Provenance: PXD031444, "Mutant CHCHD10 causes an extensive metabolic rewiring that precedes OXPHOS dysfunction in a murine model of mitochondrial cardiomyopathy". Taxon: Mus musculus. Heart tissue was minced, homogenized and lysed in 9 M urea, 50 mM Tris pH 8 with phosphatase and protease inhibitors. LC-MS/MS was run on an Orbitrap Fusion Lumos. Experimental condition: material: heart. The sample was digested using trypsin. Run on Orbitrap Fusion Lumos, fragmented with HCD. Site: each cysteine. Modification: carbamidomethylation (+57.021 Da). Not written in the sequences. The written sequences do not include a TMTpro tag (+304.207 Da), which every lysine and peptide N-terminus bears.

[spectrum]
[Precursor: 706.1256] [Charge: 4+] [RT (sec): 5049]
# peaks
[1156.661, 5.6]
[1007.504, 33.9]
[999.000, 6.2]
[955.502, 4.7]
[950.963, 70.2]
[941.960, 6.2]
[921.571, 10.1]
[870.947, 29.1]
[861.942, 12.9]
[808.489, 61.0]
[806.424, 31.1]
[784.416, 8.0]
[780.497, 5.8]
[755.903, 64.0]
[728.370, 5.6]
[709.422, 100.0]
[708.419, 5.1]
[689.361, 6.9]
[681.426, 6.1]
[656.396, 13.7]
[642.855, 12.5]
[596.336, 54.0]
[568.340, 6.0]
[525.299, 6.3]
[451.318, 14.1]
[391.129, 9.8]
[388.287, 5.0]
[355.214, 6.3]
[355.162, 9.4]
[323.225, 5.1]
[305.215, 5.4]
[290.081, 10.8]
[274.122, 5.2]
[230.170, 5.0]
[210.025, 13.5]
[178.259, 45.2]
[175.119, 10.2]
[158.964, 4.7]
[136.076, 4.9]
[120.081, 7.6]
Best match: YGALVICETPEQIANLEEVGRR
Estimated probability: 99%
Chemical formula: C116[13C]7H202N32[15N]2O39S
Precursor mass error: -1.1 ppm
Share of listed intensity explained: 80%
Backbone bonds with an ion: 10 of 21
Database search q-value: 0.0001
Order not fixed by the main ion series: Y1-G2, P10-E11, Q12-R21
Interpreted peaks:
175.119  y1 +R
642.855  y11++
755.903  y13++ +PE
806.424  y14++ +T
870.947  y15++ +E
950.963  y16++ +C
1007.504  y17++ +I
525.299  b2 +YG
596.336  b3 +A
709.422  b4 +L
808.489  b5 +V
921.571  b6 +I
728.370  y6-NH3
955.502  y8-NH3
861.942  y15-H2O++
941.960  y16-H2O++
999.000  y17-NH3++
568.340  a3
681.426  a4
780.497  a5
274.122  internal-IC
290.081  internal-CE
355.162  internal-PEQ
391.129  internal-CET
136.076  Imm-Y
305.215  tag ion